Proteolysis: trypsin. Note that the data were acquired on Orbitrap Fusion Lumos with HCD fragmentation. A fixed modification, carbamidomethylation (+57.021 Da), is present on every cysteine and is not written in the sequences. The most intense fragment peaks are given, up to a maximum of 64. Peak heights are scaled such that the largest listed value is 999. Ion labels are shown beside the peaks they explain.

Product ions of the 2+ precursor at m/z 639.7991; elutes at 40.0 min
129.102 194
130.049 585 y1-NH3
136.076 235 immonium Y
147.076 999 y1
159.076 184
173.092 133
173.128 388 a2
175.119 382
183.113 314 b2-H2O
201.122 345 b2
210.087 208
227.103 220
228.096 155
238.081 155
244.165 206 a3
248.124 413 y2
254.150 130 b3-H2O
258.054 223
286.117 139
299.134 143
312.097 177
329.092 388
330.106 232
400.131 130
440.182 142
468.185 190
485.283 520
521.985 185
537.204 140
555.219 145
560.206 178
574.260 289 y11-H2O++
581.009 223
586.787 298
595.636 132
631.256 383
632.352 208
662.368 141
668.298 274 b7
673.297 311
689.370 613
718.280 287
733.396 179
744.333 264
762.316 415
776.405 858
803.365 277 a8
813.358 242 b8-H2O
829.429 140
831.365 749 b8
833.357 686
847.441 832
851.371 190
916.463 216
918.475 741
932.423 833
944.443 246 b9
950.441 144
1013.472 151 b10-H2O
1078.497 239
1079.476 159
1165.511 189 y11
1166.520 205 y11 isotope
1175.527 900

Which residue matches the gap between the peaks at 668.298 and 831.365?
The difference is 163.067, which corresponds to tyrosine (Y), residue mass 163.063.

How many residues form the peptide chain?
Residue count: 12.

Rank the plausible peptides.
{"LSASDGHYISTQ": "99%"}

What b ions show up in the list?
b2, b7, b8 and b9.

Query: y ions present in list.
y1, y2 and y11.

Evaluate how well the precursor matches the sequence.
The m/z calculates to 639.8017, so the error is -4.0 ppm.

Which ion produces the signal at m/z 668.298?
The peak at m/z 668.298 is assigned to b7, which represents the first 7 residues (LSASDGH), charge 1+.